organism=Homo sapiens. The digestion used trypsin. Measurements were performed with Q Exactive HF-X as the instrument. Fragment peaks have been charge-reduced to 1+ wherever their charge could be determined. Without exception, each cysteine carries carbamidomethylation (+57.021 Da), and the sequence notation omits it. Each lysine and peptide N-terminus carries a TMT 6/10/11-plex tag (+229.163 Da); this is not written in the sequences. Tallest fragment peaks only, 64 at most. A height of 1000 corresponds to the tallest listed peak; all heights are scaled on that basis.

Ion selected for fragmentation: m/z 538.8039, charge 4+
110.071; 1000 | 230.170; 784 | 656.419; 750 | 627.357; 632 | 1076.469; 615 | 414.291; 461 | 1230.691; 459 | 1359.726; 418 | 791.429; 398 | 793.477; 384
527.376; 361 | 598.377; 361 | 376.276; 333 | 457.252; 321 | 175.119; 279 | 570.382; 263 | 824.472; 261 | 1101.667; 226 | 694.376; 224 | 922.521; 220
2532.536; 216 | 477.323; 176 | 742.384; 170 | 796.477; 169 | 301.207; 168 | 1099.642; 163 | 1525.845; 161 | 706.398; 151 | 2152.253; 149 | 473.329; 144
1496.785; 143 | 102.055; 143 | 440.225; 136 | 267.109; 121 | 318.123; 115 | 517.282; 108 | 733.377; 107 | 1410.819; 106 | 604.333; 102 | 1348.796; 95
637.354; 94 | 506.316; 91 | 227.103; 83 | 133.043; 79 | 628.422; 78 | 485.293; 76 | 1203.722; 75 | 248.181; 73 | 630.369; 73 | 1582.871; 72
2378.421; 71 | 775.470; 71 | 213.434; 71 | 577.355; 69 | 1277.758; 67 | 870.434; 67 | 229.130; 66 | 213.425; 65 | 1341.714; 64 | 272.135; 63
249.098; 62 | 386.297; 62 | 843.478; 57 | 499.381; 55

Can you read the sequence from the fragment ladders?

Precursor record: m/z 538.8039 | charge 4+ | neutral mass 2151.186 Da.

y ladder, read from the C-terminal end, beginning with water plus a proton (19.018):
y1 175.119: +156.101 = R
y(n) 457.252: +282.133 = a gap of unknown composition
y(n) 627.357: +170.105 = possibly A + V, or G + L/I (order not shown)
y(n) 742.384: +115.027 = a gap consistent with D
y(n) 1099.642: +357.258 = K(+229.16)
y(n) 1230.691: +131.049 = M
y(n) 1359.726: +129.035 = E
y(n) 1496.785: +137.059 = H
Delta mass, final y ion to intact peptide (MH+): 655.41 = a gap of unknown composition

Starting from a proton (1.007), the b series reads from the N-terminus:
b1 301.207: +300.200 = A with the terminal +229.16
b2 414.291: +113.084 = L/I
b3 527.376: +113.085 = L/I
b4 656.419: +129.043 = E
b5 793.477: +137.058 = H
b6 922.521: +129.044 = E
b8 1410.819: +488.298 = possibly K(+229.16) + M (order not shown)
b9 1525.845: +115.026 = a gap consistent with D
b10 1582.871: +57.026 = G

b 1582.871 plus y 457.252 differs from the neutral mass plus two protons by 113.08 = L/I

The steps fix ALLEHEMK[115.026]GL[282.133]R, where a mass stands for residues that they leave open. L stands for leucine or isoleucine, which have the same mass.

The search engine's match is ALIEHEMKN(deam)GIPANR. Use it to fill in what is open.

- N(deam): calculated 115.027, observed 115.026
- PAN: calculated 282.133, observed 282.133
The whole peptide comes to 2151.188 Da, against 2151.186 measured.

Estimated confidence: confident
Assignments:
175.12: y1
457.25: y4
229.13: y4 2+
627.36: y6
742.38: y7
1099.64: y8
1230.69: y9
1359.73: y10
1496.79: y11
301.21: b1
414.29: b2
527.38: b3
656.42: b4
793.48: b5
922.52: b6
1410.82: b8
1525.85: b9
1582.87: b10
272.14: y2-NH3
440.23: y4-NH3
1341.71: y10-H2O
775.47: b5-H2O
386.30: a2
499.38: a3
628.42: a4
249.10: int. EH-H2O
267.11: int. EH
604.33: int. MKN(deam)
733.38: int. EMKN(deam)
102.06: immonium E
110.07: immonium H
230.17: cleaved tag